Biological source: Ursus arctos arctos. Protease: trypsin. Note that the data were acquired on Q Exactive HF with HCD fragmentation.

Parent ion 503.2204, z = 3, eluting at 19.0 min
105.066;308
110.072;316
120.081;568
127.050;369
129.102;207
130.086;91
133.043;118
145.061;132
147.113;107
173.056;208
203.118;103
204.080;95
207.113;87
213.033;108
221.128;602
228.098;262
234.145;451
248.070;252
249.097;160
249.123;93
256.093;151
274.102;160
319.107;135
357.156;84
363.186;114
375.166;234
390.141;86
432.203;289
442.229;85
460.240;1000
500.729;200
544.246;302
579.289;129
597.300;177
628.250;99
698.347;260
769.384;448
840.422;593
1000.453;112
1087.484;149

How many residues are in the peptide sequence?
14 residues.

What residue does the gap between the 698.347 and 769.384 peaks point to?
The separation is 71.037, consistent with alanine (A) at residue mass 71.037.

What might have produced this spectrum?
{"GDTFSC[Carbamidomethyl]AATHPESK": "99%"}

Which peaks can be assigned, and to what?
460.24 y4; 221.13 internal TF-CO; 840.42 y8; 120.08 immonium F; 234.15 y2; 769.38 y7; 110.07 immonium H; 544.25 y10++; 698.35 y6; 248.07 internal SC[Carbamidomethyl]; 173.06 b2; 129.10 y1-H2O; 500.73 y9++; 597.30 y5; 274.10 b3; 256.09 b3-H2O; 1087.48 y10; 319.11 internal SC[Carbamidomethyl]A; 145.06 a2; 579.29 y5-H2O; 133.04 immonium C(cam); 363.19 y3; 1000.45 y9; 147.11 y1; 249.12 internal TF; 130.09 y1-NH3; 442.23 y4-H2O

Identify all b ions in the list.
b2 and b3.

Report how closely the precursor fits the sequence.
A theoretical m/z of 503.2209 puts the error at -1.0 ppm.

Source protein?
Ig-like domain-containing protein (A0A452QNL4, Ursus americanus), residues 350 to 363 (other genes whose proteins hold it: 8).

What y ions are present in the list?
y1, y2, y3, y4, y5, y6, y7, y8, y9 and y10.